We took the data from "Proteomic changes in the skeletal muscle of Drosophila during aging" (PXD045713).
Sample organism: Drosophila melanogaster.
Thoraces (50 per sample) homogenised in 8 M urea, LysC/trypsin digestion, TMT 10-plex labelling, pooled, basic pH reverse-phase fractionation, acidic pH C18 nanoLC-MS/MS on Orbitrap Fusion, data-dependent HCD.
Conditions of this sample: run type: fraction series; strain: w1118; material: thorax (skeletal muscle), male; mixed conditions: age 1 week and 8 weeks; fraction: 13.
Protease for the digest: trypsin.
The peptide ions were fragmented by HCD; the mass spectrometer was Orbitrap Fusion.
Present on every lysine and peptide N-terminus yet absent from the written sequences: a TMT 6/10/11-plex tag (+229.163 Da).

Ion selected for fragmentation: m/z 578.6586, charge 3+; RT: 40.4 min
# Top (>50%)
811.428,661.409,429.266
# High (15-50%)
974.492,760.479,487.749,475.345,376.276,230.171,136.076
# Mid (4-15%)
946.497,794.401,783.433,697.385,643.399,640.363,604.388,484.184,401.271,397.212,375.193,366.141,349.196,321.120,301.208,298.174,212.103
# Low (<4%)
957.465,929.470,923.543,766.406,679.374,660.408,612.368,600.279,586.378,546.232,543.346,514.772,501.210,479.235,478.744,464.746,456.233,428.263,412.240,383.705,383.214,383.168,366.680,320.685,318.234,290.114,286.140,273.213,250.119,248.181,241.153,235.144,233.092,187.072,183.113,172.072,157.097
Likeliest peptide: AQPNGNYVGEVK 99%
Mods: only the fixed ones | Elemental formula: C71[13C]8H126N18[15N]2O23 | Calculated mass: 1732.9514 Da | Precursor error: +1.5 ppm | Cleavages seen: 10 of 11 | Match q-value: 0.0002
Fragment annotation: immonium Y = 136.08, internal VG = 157.10, internal NG = 172.07, internal GE = 187.07, internal PN = 212.10, intact tag = 230.17, a1 = 273.21, internal VGE = 286.14, b1 = 301.21, y1 = 376.28, internal PNGN = 383.17, a2 = 401.27, b2-NH3 = 412.24, b2 = 429.27, y2 = 475.35, internal PNGNY = 546.23, y3-H2O = 586.38, y3 = 604.39, a4 = 612.37, b4 = 640.36, y4-H2O = 643.40, y4 = 661.41, b5-H2O = 679.37, b5 = 697.39, y5 = 760.48, a6 = 783.43, b6-NH3 = 794.40, b6 = 811.43, y6 = 923.54, a7 = 946.50, b7-NH3 = 957.47, b7 = 974.49